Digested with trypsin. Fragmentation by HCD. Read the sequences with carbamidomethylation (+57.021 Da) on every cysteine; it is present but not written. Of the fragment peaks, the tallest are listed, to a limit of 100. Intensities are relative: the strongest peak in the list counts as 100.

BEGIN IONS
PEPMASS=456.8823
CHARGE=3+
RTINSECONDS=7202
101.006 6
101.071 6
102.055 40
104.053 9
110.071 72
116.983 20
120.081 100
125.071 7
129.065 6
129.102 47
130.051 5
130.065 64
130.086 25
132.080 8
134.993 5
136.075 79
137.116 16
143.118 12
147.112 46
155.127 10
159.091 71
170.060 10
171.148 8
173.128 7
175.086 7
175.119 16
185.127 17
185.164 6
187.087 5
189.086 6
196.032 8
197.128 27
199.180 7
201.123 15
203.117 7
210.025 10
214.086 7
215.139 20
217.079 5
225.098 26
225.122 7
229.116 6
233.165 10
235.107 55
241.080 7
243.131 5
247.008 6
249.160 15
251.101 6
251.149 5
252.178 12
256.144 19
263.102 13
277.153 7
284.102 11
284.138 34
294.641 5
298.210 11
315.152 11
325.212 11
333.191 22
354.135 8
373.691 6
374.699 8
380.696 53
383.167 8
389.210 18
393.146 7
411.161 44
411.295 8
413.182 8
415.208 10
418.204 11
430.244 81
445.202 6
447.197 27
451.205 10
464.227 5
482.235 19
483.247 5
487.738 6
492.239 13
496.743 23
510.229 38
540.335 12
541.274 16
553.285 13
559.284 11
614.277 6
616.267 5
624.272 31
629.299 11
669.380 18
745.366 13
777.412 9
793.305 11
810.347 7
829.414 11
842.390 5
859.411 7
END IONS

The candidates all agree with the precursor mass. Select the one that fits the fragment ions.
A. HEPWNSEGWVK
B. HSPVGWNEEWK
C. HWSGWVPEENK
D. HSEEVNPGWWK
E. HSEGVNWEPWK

E
Matched b and y ion counts: 1 for A, 3 for B, 1 for C, 4 for D and 11 for E.

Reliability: 0.99
Fragment annotation: 147.112 y1, 333.191 y2, 430.244 y3, 559.284 y4, 745.366 y5, 859.411 y6, 225.098 b2, 411.161 b4, 510.229 b5, 624.272 b6, 810.347 b7, 129.102 y1-H2O, 130.086 y1-NH3, 541.274 y4-H2O, 393.146 b4-H2O, 383.167 a4, 482.235 a5, 451.205 p-NH3 3+, 413.182 int. WEP, 102.055 immonium E, 110.071 immonium H, 159.091 immonium W